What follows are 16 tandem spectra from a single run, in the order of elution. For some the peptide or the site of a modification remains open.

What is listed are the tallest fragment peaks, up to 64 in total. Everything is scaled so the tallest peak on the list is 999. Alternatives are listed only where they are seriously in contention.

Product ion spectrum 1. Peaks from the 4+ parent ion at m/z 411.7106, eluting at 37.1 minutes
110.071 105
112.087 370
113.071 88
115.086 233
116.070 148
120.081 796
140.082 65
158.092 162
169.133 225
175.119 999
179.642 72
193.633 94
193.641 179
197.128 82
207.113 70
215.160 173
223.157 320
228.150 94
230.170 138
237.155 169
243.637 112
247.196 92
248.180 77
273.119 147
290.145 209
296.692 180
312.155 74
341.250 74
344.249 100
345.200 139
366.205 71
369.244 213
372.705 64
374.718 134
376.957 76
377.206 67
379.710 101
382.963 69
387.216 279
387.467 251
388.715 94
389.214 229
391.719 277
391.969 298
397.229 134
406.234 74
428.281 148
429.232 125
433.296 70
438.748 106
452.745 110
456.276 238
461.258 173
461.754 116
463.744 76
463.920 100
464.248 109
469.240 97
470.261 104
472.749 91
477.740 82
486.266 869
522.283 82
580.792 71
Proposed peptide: (tmt)-RSFS(ph)SQRPVDR
Assignment confidence: 0.80
Other candidates: (tmt)-RS(ph)FSSQRPVDR (0.10)
Annotated peaks for the leading candidate:
| m/z | ion |
|---|---|
| 112.087 | Imm-R-NH3 |
| 120.081 | Imm-F |
| 158.092 | y1-NH3 |
| 169.133 | internal PV-CO |
| 175.119 | y1 |
| 193.641 | b1++ |
| 197.128 | internal PV |
| 228.150 | b2-H2O++ |
| 230.170 | intact tag |
| 237.155 | b2++ |
| 243.637 | y4++ |
| 273.119 | y2-NH3 |
| 290.145 | y2 |
| 312.155 | internal PVD |
| 345.200 | b4-H3PO4++ |
| 377.206 | y6-NH3++ |
| 387.216 | prec-H3PO4++++ |
| 387.467 | prec-H3PO4++++ isotope |
| 388.715 | b5-H3PO4++ |
| 389.214 | y3 |
| 429.232 | y7++ |
| 452.745 | b6-H3PO4++ |
| 456.276 | b2-NH3 |
| 463.744 | y8-H3PO4++ |
| 469.240 | y4-NH3 |
| 486.266 | y4 |
| 580.792 | y10-H3PO4++ |

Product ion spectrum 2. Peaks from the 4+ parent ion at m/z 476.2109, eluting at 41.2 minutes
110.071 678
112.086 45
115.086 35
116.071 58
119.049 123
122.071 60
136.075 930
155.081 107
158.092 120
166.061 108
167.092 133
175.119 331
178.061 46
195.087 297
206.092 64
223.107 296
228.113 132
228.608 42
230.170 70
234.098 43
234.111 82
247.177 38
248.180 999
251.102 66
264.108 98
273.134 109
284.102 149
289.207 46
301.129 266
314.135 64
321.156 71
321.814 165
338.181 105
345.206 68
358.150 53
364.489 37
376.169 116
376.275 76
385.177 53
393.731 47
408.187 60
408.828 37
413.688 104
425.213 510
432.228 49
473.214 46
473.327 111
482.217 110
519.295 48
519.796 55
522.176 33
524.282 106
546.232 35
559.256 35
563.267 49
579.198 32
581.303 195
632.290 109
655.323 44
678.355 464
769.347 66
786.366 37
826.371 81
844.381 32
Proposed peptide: (tmt)-Y(ph)HGHSMSDPGVSYR
Assignment confidence: 0.45
Other candidates: (tmt)-YHGHS(ph)MSDPGVSYR (0.25); (tmt)-YHGHSMS(ph)DPGVSYR (0.20)
Annotated peaks for the leading candidate:
| m/z | ion |
|---|---|
| 110.071 | Imm-H |
| 112.086 | Imm-R-NH3 |
| 136.075 | Imm-Y |
| 155.081 | internal PG |
| 158.092 | y1-NH3 |
| 167.092 | internal HG-CO |
| 175.119 | y1 |
| 195.087 | internal HG |
| 223.107 | internal SY-CO |
| 230.170 | intact tag |
| 251.102 | internal SY |
| 321.156 | y2-NH3 |
| 338.181 | y2 |
| 408.187 | y3-NH3 |
| 408.828 | b8+++ |
| 425.213 | y3 |
| 524.282 | y4 |
| 581.303 | y5 |
| 678.355 | y6 |

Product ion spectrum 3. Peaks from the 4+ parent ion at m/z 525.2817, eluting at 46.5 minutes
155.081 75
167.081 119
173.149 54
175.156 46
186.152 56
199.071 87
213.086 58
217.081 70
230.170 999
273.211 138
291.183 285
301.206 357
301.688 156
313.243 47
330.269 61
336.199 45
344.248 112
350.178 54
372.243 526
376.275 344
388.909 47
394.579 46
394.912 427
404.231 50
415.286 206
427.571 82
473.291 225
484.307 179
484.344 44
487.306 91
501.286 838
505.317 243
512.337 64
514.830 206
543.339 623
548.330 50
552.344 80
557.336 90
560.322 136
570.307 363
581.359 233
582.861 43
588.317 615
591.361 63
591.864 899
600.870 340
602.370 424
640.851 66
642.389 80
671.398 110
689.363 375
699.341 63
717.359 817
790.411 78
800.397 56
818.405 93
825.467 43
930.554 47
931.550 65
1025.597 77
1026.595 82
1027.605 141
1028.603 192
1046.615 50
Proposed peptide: (tmt)-AAESETPGK(tmt)S(ph)PEK(tmt)
Assignment confidence: 0.99
Chemical formula: C79[13C]12H152N18[15N]3O32P
Calculated mass: 2097.0964 Da
Annotated peaks:
| m/z | ion |
|---|---|
| 155.081 | internal PG |
| 199.071 | internal ES-H2O |
| 217.081 | internal ES |
| 230.170 | intact tag |
| 273.211 | a1 |
| 301.206 | b1 |
| 301.688 | y3++ |
| 336.199 | y4-H3PO4++ |
| 344.248 | a2 |
| 372.243 | b2 |
| 376.275 | y1 |
| 415.286 | internal GK(tmt) |
| 427.571 | y7+++ |
| 473.291 | a3 |
| 487.306 | y2-H2O |
| 501.286 | b3 |
| 505.317 | y2 |
| 512.337 | internal PGK(tmt) |
| 514.830 | y5-H3PO4++ |
| 543.339 | y6-H3PO4++ |
| 560.322 | a4 |
| 570.307 | b4-H2O |
| 588.317 | b4 |
| 591.864 | y7-H3PO4++ |
| 602.370 | y3 |
| 640.851 | y7++ |
| 642.389 | y8-H3PO4++ |
| 689.363 | a5 |
| 717.359 | b5 |
| 790.411 | y10-H2O++ |
| 800.397 | b6-H2O |
| 818.405 | b6 |

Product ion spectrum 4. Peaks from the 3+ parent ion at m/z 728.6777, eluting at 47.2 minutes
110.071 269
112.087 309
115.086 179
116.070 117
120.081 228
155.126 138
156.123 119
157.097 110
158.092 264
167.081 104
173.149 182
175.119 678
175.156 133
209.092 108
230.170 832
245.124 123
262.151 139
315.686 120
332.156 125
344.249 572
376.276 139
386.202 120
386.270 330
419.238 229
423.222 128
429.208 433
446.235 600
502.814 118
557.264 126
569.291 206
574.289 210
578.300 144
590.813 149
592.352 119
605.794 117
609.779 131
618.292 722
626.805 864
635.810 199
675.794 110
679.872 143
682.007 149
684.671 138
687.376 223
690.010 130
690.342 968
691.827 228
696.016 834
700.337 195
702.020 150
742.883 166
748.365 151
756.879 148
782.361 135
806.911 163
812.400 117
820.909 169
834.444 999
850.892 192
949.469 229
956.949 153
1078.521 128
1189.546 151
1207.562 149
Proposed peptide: (tmt)-RHS(ph)MREEDFIQPSSR
Assignment confidence: 0.99
Chemical formula: C85[13C]4H144N28[15N]O31PS
Calculated mass: 2183.0146 Da
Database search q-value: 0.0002
Annotated peaks:
| m/z | ion |
|---|---|
| 110.071 | Imm-H |
| 112.087 | Imm-R-NH3 |
| 120.081 | Imm-F |
| 158.092 | y1-NH3 |
| 175.119 | y1 |
| 230.170 | intact tag |
| 245.124 | y2-NH3 |
| 262.151 | y2 |
| 332.156 | y3-NH3 |
| 386.270 | b1 |
| 429.208 | y4-NH3 |
| 446.235 | y4 |
| 557.264 | y5-NH3 |
| 569.291 | b7-H3PO4++ |
| 574.289 | y5 |
| 592.352 | b3-H3PO4 |
| 626.805 | b8-H3PO4++ |
| 675.794 | b8++ |
| 687.376 | y6 |
| 696.016 | prec-H3PO4+++ |
| 700.337 | b9-H3PO4++ |
| 756.879 | b10-H3PO4++ |
| 782.361 | y13-H3PO4++ |
| 820.909 | b11-H3PO4++ |
| 834.444 | y7 |
| 850.892 | y14-H3PO4++ |
| 949.469 | y8 |
| 1078.521 | y9 |
| 1189.546 | y10-H2O |
| 1207.562 | y10 |

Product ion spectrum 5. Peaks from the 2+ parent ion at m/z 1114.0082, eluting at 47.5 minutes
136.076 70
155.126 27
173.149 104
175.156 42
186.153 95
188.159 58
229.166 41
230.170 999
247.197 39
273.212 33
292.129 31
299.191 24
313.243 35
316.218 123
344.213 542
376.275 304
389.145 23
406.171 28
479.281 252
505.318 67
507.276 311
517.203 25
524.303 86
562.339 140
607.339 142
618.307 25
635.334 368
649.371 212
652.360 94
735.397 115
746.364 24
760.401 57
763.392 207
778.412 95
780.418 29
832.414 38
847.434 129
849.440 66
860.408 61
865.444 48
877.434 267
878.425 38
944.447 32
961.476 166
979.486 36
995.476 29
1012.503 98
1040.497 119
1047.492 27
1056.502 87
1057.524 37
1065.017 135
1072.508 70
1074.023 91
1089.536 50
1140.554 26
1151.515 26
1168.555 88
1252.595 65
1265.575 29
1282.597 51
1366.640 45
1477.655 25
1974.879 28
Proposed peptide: (tmt)-NYQQNYQNS(ph)ESGEK(tmt)
Assignment confidence: 0.99
Chemical formula: C85[13C]8H142N23[15N]2O36P
Calculated mass: 2225.9996 Da
Annotated peaks:
| m/z | ion |
|---|---|
| 136.076 | Imm-Y |
| 230.170 | intact tag |
| 292.129 | internal YQ |
| 316.218 | a1 |
| 344.213 | b1 |
| 376.275 | y1 |
| 406.171 | internal QNY |
| 479.281 | a2 |
| 505.318 | y2 |
| 507.276 | b2 |
| 562.339 | y3 |
| 607.339 | a3 |
| 618.307 | b3-NH3 |
| 635.334 | b3 |
| 649.371 | y4 |
| 735.397 | a4 |
| 746.364 | b4-NH3 |
| 760.401 | y5-H2O |
| 763.392 | b4 |
| 778.412 | y5 |
| 847.434 | y6-H3PO4 |
| 849.440 | a5 |
| 860.408 | b5-NH3 |
| 877.434 | b5 |
| 961.476 | y7-H3PO4 |
| 1012.503 | a6 |
| 1040.497 | b6 |
| 1065.017 | prec-H3PO4++ |
| 1089.536 | y8-H3PO4 |
| 1140.554 | a7 |
| 1168.555 | b7 |
| 1252.595 | y9-H3PO4 |
| 1265.575 | b8-NH3 |
| 1282.597 | b8 |
| 1366.640 | y10-H3PO4 |

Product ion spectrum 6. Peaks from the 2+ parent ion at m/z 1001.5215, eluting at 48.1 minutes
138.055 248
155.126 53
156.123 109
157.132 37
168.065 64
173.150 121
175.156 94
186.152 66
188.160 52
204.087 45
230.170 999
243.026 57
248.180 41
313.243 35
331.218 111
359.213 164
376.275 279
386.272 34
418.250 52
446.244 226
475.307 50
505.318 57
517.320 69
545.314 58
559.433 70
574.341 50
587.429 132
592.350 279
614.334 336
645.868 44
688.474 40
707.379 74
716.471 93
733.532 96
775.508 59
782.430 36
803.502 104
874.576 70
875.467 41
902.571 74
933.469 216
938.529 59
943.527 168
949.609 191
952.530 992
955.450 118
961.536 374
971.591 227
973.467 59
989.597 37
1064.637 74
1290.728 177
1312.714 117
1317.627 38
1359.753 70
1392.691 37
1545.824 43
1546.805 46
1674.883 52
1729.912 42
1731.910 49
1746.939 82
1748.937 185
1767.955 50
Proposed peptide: (tmt)-ESVS(ph)PEDSEK(tmt)K(tmt)
Assignment confidence: 0.65
Other candidates: (tmt)-K(tmt)ESVS(ph)PEDSEK(tmt) (0.25)
Annotated peaks for the leading candidate:
| m/z | ion |
|---|---|
| 230.170 | intact tag |
| 331.218 | a1 |
| 359.213 | b1 |
| 376.275 | y1 |
| 418.250 | a2 |
| 446.244 | b2 |
| 517.320 | a3 |
| 545.314 | b3 |
| 574.341 | internal SEK(tmt) |
| 614.334 | b4-H3PO4 |
| 645.868 | y7++ |
| 733.532 | y2 |
| 949.609 | y4 |
| 952.530 | prec-H3PO4++ |
| 955.450 | b7-H3PO4 |
| 1064.637 | y5 |
| 1290.728 | y7 |
| 1359.753 | y8-H3PO4 |

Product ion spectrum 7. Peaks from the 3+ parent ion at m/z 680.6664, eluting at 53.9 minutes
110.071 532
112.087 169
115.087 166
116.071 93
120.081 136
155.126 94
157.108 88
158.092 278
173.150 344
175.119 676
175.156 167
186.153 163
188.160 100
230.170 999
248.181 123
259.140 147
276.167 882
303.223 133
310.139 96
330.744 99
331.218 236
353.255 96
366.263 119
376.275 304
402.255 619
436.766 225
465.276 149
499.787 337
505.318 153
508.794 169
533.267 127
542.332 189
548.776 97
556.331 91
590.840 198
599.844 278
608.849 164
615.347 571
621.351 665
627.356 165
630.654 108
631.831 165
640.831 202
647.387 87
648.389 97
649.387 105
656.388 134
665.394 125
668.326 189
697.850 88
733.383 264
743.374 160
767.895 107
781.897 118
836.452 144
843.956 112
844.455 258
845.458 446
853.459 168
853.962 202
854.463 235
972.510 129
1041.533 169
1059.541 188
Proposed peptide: (tmt)-TK(tmt)DS(ph)GS(ph)ISLQETR
Assignment confidence: 0.95
Chemical formula: C73[13C]8H142N20[15N]2O34P2
Calculated mass: 2038.9743 Da
Annotated peaks:
| m/z | ion |
|---|---|
| 112.087 | Imm-R-NH3 |
| 157.108 | y1-H2O |
| 158.092 | y1-NH3 |
| 175.119 | y1 |
| 230.170 | intact tag |
| 259.140 | y2-NH3 |
| 276.167 | y2 |
| 303.223 | a1 |
| 331.218 | b1 |
| 402.255 | b3++ |
| 436.766 | b4-H3PO4++ |
| 465.276 | b5-H3PO4++ |
| 533.267 | y4 |
| 548.776 | b6-H3PO4++ |
| 733.383 | y6 |
| 972.510 | y9-H3PO4 |

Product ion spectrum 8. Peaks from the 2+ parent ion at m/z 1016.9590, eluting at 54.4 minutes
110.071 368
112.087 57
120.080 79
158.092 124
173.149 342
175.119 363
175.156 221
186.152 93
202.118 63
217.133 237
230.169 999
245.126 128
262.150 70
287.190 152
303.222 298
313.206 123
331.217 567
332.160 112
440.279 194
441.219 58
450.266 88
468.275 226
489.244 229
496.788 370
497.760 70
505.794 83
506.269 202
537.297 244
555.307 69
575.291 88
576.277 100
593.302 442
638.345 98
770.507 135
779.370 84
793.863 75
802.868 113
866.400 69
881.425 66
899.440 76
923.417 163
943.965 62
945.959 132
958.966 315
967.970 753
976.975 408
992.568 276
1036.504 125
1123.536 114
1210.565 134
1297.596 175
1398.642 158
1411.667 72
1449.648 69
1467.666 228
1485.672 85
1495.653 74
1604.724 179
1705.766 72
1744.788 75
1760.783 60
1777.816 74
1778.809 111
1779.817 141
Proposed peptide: (tmt)-THS(ph)TSSSLGSGESPFSR
Assignment confidence: 0.75
Other candidates: (tmt)-THST(ph)SSSLGSGESPFSR (0.25)
Annotated peaks for the leading candidate:
| m/z | ion |
|---|---|
| 110.071 | Imm-H |
| 112.087 | Imm-R-NH3 |
| 120.080 | Imm-F |
| 158.092 | y1-NH3 |
| 175.119 | y1 |
| 230.169 | intact tag |
| 245.126 | y2-NH3 |
| 262.150 | y2 |
| 303.222 | a1 |
| 331.217 | b1 |
| 332.160 | internal SPF |
| 440.279 | a2 |
| 450.266 | b2-H2O |
| 468.275 | b2 |
| 489.244 | y4-NH3 |
| 506.269 | y4 |
| 537.297 | b3-H3PO4 |
| 575.291 | y5-H2O |
| 576.277 | y5-NH3 |
| 593.302 | y5 |
| 638.345 | b4-H3PO4 |
| 779.370 | y7 |
| 802.868 | y16-H3PO4++ |
| 866.400 | y8 |
| 899.440 | b7-H3PO4 |
| 923.417 | y9 |
| 967.970 | prec-H3PO4++ |
| 1036.504 | y10 |
| 1123.536 | y11 |
| 1210.565 | y12 |
| 1297.596 | y13 |
| 1398.642 | y14 |
| 1467.666 | y15-H3PO4 |
| 1604.724 | y16-H3PO4 |

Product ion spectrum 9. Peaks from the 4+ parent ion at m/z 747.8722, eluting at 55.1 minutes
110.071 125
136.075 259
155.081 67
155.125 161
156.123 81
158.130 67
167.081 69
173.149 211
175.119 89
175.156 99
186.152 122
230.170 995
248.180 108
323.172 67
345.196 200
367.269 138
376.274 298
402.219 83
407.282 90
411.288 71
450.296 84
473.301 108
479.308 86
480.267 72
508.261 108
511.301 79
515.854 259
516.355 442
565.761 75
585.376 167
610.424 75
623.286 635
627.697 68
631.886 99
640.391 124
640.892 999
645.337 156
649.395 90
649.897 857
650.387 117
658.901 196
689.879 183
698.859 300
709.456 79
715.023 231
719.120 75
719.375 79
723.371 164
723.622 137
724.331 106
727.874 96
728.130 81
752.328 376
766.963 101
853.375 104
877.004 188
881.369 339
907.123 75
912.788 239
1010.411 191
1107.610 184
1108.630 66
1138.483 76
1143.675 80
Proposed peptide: (tmt)-DYDEEEQGYDS(ph)EK(tmt)EK(tmt)K(tmt)
Assignment confidence: 0.99
Chemical formula: C115[13C]16H203N24[15N]4O48P
Calculated mass: 2987.4460 Da
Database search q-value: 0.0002
Annotated peaks:
| m/z | ion |
|---|---|
| 136.075 | Imm-Y |
| 230.170 | intact tag |
| 345.196 | b1 |
| 367.269 | y2++ |
| 376.274 | y1 |
| 407.282 | y4+++ |
| 450.296 | y5+++ |
| 480.267 | a2 |
| 508.261 | b2 |
| 610.424 | y4++ |
| 623.286 | b3 |
| 709.456 | y6-H3PO4++ |
| 723.371 | prec-H3PO4++++ |
| 723.622 | prec-H3PO4++++ isotope |
| 724.331 | a4 |
| 752.328 | b4 |
| 766.963 | y7-H3PO4++ |
| 853.375 | a5 |
| 877.004 | y9-H3PO4++ |
| 881.369 | b5 |
| 1010.411 | b6 |

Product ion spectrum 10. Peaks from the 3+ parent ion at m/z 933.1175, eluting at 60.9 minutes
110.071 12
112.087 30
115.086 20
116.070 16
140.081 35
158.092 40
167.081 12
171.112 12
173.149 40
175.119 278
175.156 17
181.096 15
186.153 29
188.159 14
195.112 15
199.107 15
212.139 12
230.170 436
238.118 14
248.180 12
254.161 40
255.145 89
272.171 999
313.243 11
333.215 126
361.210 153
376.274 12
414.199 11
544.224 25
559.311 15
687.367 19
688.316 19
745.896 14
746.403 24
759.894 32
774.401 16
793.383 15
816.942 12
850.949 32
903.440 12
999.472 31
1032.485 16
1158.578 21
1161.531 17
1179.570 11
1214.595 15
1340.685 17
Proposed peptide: (tmt)-MPTQSEEEK(tmt)LS(ph)PSPTTEDPR
Assignment confidence: 0.98
Chemical formula: C109[13C]8H192N27[15N]2O45PS
Calculated mass: 2796.3295 Da
Annotated peaks:
| m/z | ion |
|---|---|
| 112.087 | Imm-R-NH3 |
| 158.092 | y1-NH3 |
| 171.112 | internal PT-CO |
| 175.119 | y1 |
| 181.096 | internal PT-H2O |
| 199.107 | internal PT |
| 230.170 | intact tag |
| 254.161 | y2-H2O |
| 255.145 | y2-NH3 |
| 272.171 | y2 |
| 333.215 | a1 |
| 361.210 | b1 |
| 414.199 | internal PTQS |
| 544.224 | internal PTTED |
| 559.311 | b3 |
| 687.367 | b4 |
| 746.403 | a5 |
| 759.894 | b9++ |
| 774.401 | b5 |
| 850.949 | b11-H3PO4++ |
| 903.440 | b6 |
| 999.472 | y9 |
| 1032.485 | b7 |
| 1161.531 | b8 |
| 1214.595 | b18-H3PO4++ |

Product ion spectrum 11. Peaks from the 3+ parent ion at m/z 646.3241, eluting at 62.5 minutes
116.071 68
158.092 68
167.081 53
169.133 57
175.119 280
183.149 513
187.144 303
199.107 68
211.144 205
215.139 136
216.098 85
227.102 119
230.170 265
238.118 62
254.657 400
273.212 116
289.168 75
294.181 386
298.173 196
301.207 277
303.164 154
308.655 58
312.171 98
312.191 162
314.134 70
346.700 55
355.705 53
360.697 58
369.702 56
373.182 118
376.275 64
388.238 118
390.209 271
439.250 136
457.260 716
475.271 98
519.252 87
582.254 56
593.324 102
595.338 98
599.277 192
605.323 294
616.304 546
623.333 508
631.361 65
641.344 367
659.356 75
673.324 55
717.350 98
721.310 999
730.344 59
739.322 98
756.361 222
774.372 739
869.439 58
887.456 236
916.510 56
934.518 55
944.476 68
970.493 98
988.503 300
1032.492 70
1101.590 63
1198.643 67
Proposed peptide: (tmt)-ASS(ph)PSPLTIGTPESQR
Assignment confidence: 0.75
Other candidates: (tmt)-ASSPS(ph)PLTIGTPESQR (0.25)
Annotated peaks for the leading candidate:
| m/z | ion |
|---|---|
| 158.092 | y1-NH3 |
| 175.119 | y1 |
| 183.149 | internal PL-CO |
| 187.144 | internal LT-CO |
| 199.107 | internal TP |
| 211.144 | internal PL |
| 215.139 | internal LT |
| 216.098 | internal SQ |
| 227.102 | internal PE |
| 230.170 | intact tag |
| 273.212 | a1 |
| 294.181 | internal PLT-H2O |
| 298.173 | internal SPL |
| 301.207 | b1 |
| 308.655 | y5++ |
| 312.191 | internal PLT |
| 314.134 | internal PES |
| 373.182 | y3-NH3 |
| 388.238 | b2 |
| 390.209 | y3 |
| 457.260 | b3-H3PO4 |
| 519.252 | y4 |
| 599.277 | y5-NH3 |
| 616.304 | y5 |
| 641.344 | b5-H3PO4 |
| 717.350 | y6 |
| 721.310 | b5-H2O |
| 739.322 | b5 |
| 756.361 | y7-H2O |
| 774.372 | y7 |
| 869.439 | y8-H2O |
| 887.456 | y8 |
| 970.493 | y9-H2O |
| 988.503 | y9 |
| 1032.492 | b8-H2O |
| 1101.590 | y10 |
| 1198.643 | y11 |

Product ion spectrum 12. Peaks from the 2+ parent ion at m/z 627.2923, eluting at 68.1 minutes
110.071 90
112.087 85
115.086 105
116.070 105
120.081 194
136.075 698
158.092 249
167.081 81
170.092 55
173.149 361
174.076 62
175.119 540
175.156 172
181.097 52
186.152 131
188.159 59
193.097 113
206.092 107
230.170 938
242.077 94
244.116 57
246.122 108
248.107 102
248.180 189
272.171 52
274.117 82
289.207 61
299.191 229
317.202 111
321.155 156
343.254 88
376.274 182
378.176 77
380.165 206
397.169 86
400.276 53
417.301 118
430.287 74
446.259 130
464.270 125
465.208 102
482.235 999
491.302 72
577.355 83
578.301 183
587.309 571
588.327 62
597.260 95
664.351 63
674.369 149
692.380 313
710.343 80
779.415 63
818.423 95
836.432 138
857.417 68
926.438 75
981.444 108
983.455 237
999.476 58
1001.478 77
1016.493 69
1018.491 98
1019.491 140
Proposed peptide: (tmt)-S(ph)FLDSGYR
Assignment confidence: 0.99
Chemical formula: C50[13C]4H82N12[15N]O19P
Calculated mass: 1252.5692 Da
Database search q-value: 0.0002
Annotated peaks:
| m/z | ion |
|---|---|
| 112.087 | Imm-R-NH3 |
| 120.081 | Imm-F |
| 136.075 | Imm-Y |
| 158.092 | y1-NH3 |
| 175.119 | y1 |
| 230.170 | intact tag |
| 321.155 | y2-NH3 |
| 378.176 | y3-NH3 |
| 397.169 | b1 |
| 446.259 | b2-H3PO4 |
| 465.208 | y4-NH3 |
| 482.235 | y4 |
| 578.301 | prec-H3PO4++ |
| 597.260 | y5 |
| 674.369 | b4-H3PO4 |
| 710.343 | y6 |
| 818.423 | b6-H3PO4 |
| 857.417 | y7 |

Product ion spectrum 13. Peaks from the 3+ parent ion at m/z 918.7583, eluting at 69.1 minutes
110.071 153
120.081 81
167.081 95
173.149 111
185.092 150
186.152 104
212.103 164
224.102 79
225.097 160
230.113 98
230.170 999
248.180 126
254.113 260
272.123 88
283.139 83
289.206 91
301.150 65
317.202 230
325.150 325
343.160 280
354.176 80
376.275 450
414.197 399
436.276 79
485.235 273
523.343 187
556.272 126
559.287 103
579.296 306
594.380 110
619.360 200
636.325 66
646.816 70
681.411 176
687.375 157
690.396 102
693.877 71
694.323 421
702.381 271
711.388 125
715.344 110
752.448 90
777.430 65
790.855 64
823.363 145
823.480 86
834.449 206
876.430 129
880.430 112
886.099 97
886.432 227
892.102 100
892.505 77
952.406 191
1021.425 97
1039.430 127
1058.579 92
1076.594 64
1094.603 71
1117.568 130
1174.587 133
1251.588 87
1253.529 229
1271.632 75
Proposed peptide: (tmt)-SFDDEESVDGNRPSS(ph)AASAFK(tmt)
Assignment confidence: 0.85
Other candidates: (tmt)-SFDDEESVDGNRPS(ph)SAASAFK(tmt) (0.15)
Chemical formula: C108[13C]8H179N28[15N]2O45P
Calculated mass: 2753.2587 Da
Annotated peaks for the leading candidate:
| m/z | ion |
|---|---|
| 120.081 | Imm-F |
| 212.103 | internal AAS-H2O |
| 230.113 | internal AAS |
| 230.170 | intact tag |
| 272.123 | internal VDG |
| 289.206 | a1 |
| 301.150 | internal AASA |
| 317.202 | b1 |
| 376.275 | y1 |
| 436.276 | a2 |
| 523.343 | y2 |
| 579.296 | b3 |
| 594.380 | y3 |
| 681.411 | y4 |
| 694.323 | b4 |
| 702.381 | y12-H3PO4++ |
| 752.448 | y5 |
| 790.855 | b12++ |
| 823.363 | b5 |
| 823.480 | y6 |
| 886.099 | prec-H3PO4+++ |
| 886.432 | prec-H3PO4+++ isotope |
| 892.505 | y7-H3PO4 |
| 952.406 | b6 |
| 1021.425 | b7-H2O |
| 1039.430 | b7 |
| 1076.594 | y9-H3PO4 |
| 1253.529 | b9 |

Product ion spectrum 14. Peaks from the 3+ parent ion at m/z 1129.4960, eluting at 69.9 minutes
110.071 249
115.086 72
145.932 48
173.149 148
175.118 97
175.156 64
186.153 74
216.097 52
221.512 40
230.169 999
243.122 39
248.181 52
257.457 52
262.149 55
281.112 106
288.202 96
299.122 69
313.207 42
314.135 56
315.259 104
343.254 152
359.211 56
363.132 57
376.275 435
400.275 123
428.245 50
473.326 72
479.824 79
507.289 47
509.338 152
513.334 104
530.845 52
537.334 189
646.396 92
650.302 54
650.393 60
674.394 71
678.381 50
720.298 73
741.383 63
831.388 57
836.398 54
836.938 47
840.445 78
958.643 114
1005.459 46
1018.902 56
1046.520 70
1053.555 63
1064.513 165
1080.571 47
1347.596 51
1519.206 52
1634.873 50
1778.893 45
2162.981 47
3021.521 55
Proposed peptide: (tmt)-IGHHSTSDDS(ph)SAYRS(ph)VDEVNYWDK(tmt)
Assignment confidence: 0.15
Other candidates: (tmt)-IGHHSTSDDS(ph)S(ph)AYRSVDEVNYWDK(tmt) (0.10); (tmt)-IGHHSTSDDSS(ph)AYRS(ph)VDEVNYWDK(tmt) (0.10); (tmt)-IGHHSTSDDS(ph)SAY(ph)RSVDEVNYWDK(tmt) (0.05)
Annotated peaks for the leading candidate:
| m/z | ion |
|---|---|
| 110.071 | Imm-H |
| 230.169 | intact tag |
| 315.259 | a1 |
| 343.254 | b1 |
| 376.275 | y1 |
| 400.275 | b2 |
| 509.338 | a3 |
| 537.334 | b3 |
| 646.396 | a4 |
| 674.394 | b4 |
| 840.445 | y4 |
| 1046.520 | b8-H2O |
| 1053.555 | y6 |

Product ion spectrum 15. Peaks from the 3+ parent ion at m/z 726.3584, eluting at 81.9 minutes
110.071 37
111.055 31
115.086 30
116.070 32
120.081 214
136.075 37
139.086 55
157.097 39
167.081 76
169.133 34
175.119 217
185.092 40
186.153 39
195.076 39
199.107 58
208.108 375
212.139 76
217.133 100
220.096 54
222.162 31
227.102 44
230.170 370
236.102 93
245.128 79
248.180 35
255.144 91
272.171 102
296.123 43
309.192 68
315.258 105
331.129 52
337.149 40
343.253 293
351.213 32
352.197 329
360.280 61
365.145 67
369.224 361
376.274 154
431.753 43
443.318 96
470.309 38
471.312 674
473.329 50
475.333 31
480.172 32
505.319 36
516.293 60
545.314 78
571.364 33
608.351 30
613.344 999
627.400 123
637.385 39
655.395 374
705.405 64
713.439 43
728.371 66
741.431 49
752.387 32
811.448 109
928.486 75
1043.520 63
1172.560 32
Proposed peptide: (tmt)-LQPSSS(ph)PENSLDPFPPR
Assignment confidence: 0.70
Other candidates: (tmt)-LQPSS(ph)SPENSLDPFPPR (0.20)
Annotated peaks for the leading candidate:
| m/z | ion |
|---|---|
| 120.081 | Imm-F |
| 157.097 | internal PS-CO |
| 167.081 | internal PS-H2O |
| 175.119 | y1 |
| 185.092 | internal PS |
| 199.107 | internal PE-CO |
| 217.133 | internal PF-CO |
| 227.102 | internal PE |
| 230.170 | intact tag |
| 245.128 | internal PF |
| 255.144 | y2-NH3 |
| 272.171 | y2 |
| 315.258 | a1 |
| 343.253 | b1 |
| 351.213 | y3-H2O |
| 352.197 | y3-NH3 |
| 369.224 | y3 |
| 443.318 | a2 |
| 471.312 | b2 |
| 516.293 | y4 |
| 613.344 | y5 |
| 627.400 | a4 |
| 637.385 | b4-H2O |
| 655.395 | b4 |
| 728.371 | y6 |
| 811.448 | b6-H3PO4 |
| 928.486 | y8 |

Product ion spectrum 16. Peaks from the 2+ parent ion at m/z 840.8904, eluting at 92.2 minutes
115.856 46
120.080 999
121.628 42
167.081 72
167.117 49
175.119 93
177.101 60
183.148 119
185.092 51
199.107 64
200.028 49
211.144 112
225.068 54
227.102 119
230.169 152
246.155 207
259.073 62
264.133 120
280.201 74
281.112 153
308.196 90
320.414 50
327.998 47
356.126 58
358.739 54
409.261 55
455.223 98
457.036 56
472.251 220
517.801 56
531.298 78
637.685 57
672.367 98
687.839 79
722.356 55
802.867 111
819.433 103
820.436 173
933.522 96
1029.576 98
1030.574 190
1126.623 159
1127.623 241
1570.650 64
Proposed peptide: (ac)-M(ox)S(ph)PTPPLFSLPEAR
Assignment confidence: 0.90
Other candidates: (ac)-M(ox)SPT(ph)PPLFSLPEAR (0.10)
Chemical formula: C72H114N17O25PS
Calculated mass: 1679.7630 Da
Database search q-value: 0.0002
Annotated peaks for the leading candidate:
| m/z | ion |
|---|---|
| 120.080 | Imm-F |
| 175.119 | y1 |
| 183.148 | internal PL-CO |
| 199.107 | internal PT |
| 211.144 | internal PL |
| 227.102 | internal PE |
| 246.155 | y2 |
| 259.073 | b2-H3PO4 |
| 308.196 | internal PPL |
| 356.126 | b3-H3PO4 |
| 455.223 | y4-NH3 |
| 472.251 | y4 |
| 672.367 | y6 |
| 819.433 | y7 |
| 1029.576 | y9 |
| 1126.623 | y10 |

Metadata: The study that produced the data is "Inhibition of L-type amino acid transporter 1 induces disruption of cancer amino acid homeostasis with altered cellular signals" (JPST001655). The biological material was derived from Homo sapiens. The sample: material: biliary tract cancer cells; strain: KKU-100; time: 15 min; extract: Fe(III)-IMAC phosphopeptide enrichment. Enzyme: trypsin. The experiment used Q Exactive as its mass spectrometer.